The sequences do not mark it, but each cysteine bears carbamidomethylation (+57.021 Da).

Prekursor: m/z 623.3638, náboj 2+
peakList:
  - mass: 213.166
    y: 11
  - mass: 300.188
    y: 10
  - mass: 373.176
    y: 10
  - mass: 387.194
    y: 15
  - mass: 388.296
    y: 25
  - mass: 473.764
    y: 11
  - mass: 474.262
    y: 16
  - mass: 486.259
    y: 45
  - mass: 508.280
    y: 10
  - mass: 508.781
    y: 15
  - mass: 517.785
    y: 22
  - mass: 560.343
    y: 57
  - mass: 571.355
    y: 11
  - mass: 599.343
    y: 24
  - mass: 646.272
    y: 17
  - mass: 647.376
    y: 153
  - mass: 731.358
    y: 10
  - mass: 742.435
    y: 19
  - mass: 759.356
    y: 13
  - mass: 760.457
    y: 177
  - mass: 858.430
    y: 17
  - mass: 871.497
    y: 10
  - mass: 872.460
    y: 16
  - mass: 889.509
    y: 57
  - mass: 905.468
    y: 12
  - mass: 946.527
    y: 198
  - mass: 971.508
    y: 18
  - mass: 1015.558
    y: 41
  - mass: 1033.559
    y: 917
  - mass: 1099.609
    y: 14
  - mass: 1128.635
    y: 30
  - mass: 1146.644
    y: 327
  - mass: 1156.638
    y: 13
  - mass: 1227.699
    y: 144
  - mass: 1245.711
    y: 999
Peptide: VLSGELSGDLKK (99%)
Modified residues: none
Formula: C54H96N14O19
Error: +12.4 ppm
Matched intensity: 90%
Order taken from the database: G8-D9
Peak labels:
mz,ion
300.188,b3
373.176,internal-LSGD
388.296,y3
473.764,y9^2+
486.259,b5
508.280,y10-H2O^2+
560.343,y5
599.343,b6
647.376,y6
760.457,y7
858.430,b9
871.497,y8-H2O
889.509,y8
946.527,y9
971.508,b10
1015.558,y10-H2O
1033.559,y10
1099.609,b11
1128.635,y11-H2O
1146.644,y11
1245.711,parent

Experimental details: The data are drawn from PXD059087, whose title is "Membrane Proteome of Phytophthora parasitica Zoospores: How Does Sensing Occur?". Species of origin: Phytophthora nicotianae. Sample conditions: material: zoospore flagella membrane fraction; time: zoospore stage; medium: V8 liquid medium, then 2% water agar for 7 days, zoospores released in water; extract: membrane-enriched (Mem-PER), SDS-PAGE gel band in-gel tryptic digest. Proteolysis was carried out with trypsin. Spectrometer: timsTOF Pro.